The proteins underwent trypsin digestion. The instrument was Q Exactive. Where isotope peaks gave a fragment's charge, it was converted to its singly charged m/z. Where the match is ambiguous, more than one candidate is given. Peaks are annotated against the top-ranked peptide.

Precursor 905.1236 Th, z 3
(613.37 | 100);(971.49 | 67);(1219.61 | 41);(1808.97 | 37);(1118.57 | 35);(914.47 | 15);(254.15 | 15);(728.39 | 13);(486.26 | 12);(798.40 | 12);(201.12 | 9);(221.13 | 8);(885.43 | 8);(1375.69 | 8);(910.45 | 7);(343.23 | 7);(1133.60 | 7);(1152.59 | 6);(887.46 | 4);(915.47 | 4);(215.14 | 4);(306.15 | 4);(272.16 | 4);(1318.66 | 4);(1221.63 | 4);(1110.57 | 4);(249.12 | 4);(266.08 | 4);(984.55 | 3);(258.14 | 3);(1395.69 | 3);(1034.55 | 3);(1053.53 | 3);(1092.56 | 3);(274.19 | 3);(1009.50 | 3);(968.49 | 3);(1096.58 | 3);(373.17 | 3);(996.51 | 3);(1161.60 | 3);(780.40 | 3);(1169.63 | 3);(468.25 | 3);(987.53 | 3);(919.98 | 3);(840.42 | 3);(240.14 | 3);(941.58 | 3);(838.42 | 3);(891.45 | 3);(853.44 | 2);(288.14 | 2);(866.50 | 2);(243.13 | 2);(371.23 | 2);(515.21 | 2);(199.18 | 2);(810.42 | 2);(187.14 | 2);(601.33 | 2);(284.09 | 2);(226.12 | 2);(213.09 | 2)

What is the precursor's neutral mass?
That works out to 2712.349 Da: (m/z − 1.00728) × 3.

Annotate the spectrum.
274.19	y2 +VR
613.37	y5 +PEL
728.39	y6 +D
914.47	y7 +W
971.49	y8 +G
1118.57	y9 +F
1219.61	y10 +T
1375.69	y12 +GV
838.42	y23+++
201.12	b2 +IS
272.16	b3 +A
371.23	b4 +V
486.26	b5 +D
798.40	b8 +PSQ
885.43	b9 +S
1152.59	b12 +PLG
1395.69	b14 +WG
254.15	b3-H2O
468.25	b5-H2O
780.40	b8-H2O
343.23	a4
213.09	int. DP
215.14	int. EL-CO
221.13	int. TF-CO
240.14	int. SAV-H2O
243.13	int. EL
249.12	int. TF
258.14	int. SAV
288.14	int. TFG-H2O
306.15	int. TFG
373.17	int. SAVD

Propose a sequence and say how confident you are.
ISAVDPSQSPLGWGVTFGWDPELVR (prob. 99%)